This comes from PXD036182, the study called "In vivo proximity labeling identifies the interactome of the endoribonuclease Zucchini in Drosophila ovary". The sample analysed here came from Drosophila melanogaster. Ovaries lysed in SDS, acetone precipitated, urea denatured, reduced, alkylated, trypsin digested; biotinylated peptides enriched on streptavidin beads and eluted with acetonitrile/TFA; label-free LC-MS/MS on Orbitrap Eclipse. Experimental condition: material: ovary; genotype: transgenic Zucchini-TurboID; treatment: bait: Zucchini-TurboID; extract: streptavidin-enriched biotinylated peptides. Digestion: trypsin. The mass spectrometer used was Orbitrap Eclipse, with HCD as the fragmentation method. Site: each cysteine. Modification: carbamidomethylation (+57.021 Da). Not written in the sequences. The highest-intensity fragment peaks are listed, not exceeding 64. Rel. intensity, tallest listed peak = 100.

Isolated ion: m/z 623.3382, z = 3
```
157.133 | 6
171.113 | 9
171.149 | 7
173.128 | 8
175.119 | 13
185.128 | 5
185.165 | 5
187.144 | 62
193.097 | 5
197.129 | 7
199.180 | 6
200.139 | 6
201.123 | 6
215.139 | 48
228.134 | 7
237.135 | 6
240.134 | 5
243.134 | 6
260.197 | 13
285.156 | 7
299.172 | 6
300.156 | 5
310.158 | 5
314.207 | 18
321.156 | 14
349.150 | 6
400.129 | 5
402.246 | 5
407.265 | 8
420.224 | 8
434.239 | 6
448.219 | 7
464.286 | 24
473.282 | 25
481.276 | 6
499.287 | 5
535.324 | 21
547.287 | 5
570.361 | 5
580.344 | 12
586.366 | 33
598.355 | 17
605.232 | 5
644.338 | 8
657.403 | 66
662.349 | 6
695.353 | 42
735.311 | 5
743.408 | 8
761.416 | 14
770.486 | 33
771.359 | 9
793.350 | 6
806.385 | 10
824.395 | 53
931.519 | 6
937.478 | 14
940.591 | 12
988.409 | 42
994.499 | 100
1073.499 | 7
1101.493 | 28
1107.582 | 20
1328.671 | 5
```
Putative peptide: TLVVGAGYIGLECAGFLK
Estimated confidence: 0.99
Close rivals: -
Mods: only the fixed ones
Molecular formula: C86H138N20O24S
Precursor mass error: +0.8 ppm
Protein match: Thioredoxin reductase 1, mitochondrial (Trxr1, P91938)
Location: 295-312
Organism: Drosophila melanogaster
Fragment matches:
* 171.113 = int(IG)
* 187.144 = a2
* 197.129 = b2-H2O
* 215.139 = b2
* 228.134 = int(VGA)
* 243.134 = int(LE)
* 260.197 = y2
* 285.156 = int(VGAG)
* 300.156 = int(GLE)
* 314.207 = b3
* 349.150 = int(GAGY)
* 407.265 = y3
* 464.286 = y4
* 535.324 = y5
* 570.361 = a7
* 580.344 = b7-H2O
* 598.355 = b7
* 695.353 = y6
* 743.408 = b8-H2O
* 761.416 = b8
* 806.385 = y7-H2O
* 824.395 = y7
* 931.519 = b10
* 937.478 = y8
* 994.499 = y9
* 1107.582 = y10
Probable second peptide in the scan: VHICNFCGLIAIANLR (3+, m/z 624.33): y1 175.119, b2 237.135, y3 402.246, y4 473.282, y5 586.366, y6 657.403, y7 770.486, b6 771.359, y9 940.591, b8 988.409, b9 1101.493